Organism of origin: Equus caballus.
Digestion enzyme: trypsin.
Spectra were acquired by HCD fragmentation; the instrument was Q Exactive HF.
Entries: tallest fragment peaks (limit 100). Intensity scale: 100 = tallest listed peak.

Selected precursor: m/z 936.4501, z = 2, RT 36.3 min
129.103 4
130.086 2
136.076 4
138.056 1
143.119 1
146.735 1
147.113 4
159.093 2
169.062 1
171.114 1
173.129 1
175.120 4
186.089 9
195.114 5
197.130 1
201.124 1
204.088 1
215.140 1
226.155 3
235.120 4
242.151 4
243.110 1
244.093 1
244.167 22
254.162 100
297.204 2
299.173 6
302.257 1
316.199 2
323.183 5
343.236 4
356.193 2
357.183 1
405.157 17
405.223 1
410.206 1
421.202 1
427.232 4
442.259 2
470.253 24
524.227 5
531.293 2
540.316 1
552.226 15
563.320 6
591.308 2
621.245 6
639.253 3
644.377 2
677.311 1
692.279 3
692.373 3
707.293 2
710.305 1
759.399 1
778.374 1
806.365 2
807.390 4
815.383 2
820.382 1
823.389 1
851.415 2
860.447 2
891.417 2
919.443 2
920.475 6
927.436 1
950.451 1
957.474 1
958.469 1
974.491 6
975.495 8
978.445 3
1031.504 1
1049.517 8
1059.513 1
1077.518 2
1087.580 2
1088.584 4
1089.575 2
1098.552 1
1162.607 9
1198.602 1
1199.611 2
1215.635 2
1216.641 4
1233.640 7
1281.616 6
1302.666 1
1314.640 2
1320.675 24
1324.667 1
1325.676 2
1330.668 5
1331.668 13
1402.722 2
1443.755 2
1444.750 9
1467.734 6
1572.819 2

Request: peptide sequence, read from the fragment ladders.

Precursor: m/z 936.4501; charge: 2+; neutral mass: 1870.886 Da.

Stepping through the y ions from the C-terminus, beginning from water plus a proton (19.018):
y1 147.113: +128.095 = K
y2 244.167: +97.054 = P
y3 343.236: +99.069 = V
y5 563.320: +220.084 = a gap that could be G + Y
y6 692.373: +129.053 = E
y7 807.390: +115.017 = D
y8 920.475: +113.085 = L/I
y9 1049.517: +129.042 = E
y10 1162.607: +113.090 = L/I
y11 1233.640: +71.033 = A
y12 1320.675: +87.035 = S
y13 1467.734: +147.059 = F
End of the y ladder to MH+: 404.16 = an unassigned stretch

The b-ion series, read from the N-terminus, with a start of 1.007 (one proton):
b2 254.162: +253.155 = a gap that could be P + R
b3 405.157: +150.995 = C(+47.98)
b4 552.226: +147.069 = F
b5 639.253: +87.027 = S
b6 710.305: +71.052 = A
b7 823.389: +113.084 = L/I

Reading, N- to C-terminus: <gap 253.155>C[Trioxidation]FSALELDE<gap 220.084>VPK (unresolved stretches are given as masses). L stands for leucine or isoleucine, which have the same mass.

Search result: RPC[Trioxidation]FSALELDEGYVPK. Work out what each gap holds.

253.155 = RP (calculated 253.154)
220.084 = GY (calculated 220.085)
The peptide's calculated mass is 1870.877 Da.

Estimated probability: 85%
Matched peaks:
* 147.11 = y1
* 244.17 = y2
* 343.24 = y3
* 563.32 = y5
* 692.37 = y6
* 807.39 = y7
* 920.48 = y8
* 1049.52 = y9
* 1162.61 = y10
* 1233.64 = y11
* 1320.68 = y12
* 1467.73 = y13
* 254.16 = b2
* 405.16 = b3
* 552.23 = b4
* 639.25 = b5
* 710.31 = b6
* 823.39 = b7
* 129.10 = y1-H2O
* 130.09 = y1-NH3
* 226.16 = y2-H2O
* 1031.50 = y9-H2O
* 1215.64 = y11-H2O
* 1302.67 = y12-H2O
* 621.25 = b5-H2O
* 692.28 = b6-H2O
* 806.37 = b7-NH3
* 524.23 = a4
* 927.44 = precursor-H2O(2+)
* 197.13 = internal VP
* 136.08 = imm(Y)